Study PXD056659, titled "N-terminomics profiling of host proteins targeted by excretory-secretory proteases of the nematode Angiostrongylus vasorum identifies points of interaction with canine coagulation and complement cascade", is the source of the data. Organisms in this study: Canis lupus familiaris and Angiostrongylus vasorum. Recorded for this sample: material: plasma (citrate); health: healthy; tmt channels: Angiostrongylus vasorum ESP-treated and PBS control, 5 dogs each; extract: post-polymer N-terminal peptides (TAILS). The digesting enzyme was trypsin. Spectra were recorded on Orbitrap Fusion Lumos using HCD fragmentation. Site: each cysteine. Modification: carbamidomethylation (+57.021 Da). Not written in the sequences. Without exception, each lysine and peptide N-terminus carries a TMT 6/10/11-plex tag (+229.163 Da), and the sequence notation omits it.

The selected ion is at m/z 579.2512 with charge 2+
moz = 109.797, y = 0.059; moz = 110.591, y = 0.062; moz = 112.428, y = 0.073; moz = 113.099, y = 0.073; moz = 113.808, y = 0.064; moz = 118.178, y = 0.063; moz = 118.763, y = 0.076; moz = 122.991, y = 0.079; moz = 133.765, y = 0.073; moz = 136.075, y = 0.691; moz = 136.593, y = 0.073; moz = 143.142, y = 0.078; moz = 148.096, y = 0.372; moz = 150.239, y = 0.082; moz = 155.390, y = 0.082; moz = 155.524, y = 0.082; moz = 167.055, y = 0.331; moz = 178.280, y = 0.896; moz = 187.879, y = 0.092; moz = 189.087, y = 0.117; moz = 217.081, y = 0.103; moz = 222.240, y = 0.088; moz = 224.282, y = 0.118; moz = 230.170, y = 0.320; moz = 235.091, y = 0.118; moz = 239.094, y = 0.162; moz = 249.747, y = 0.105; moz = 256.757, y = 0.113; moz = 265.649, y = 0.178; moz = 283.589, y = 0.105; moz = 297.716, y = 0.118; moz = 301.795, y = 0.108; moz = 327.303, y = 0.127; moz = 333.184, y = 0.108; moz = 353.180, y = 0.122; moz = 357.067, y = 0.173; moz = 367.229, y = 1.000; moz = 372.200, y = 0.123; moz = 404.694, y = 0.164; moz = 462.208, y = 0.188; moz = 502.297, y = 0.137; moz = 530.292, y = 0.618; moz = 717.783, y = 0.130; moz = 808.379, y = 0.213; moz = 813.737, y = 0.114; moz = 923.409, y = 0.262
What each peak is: immonium Y (136.075); y2-H2O (217.081); tag ion (230.170); y2 (235.091); b1 (367.229); b4++ (404.694); b5++ (462.208); a2 (502.297); b2 (530.292); b4 (808.379); b5 (923.409)
Top hit: HYYDDTD, 80%; or something unlisted, 20%
Observed mass: 1156.488 Da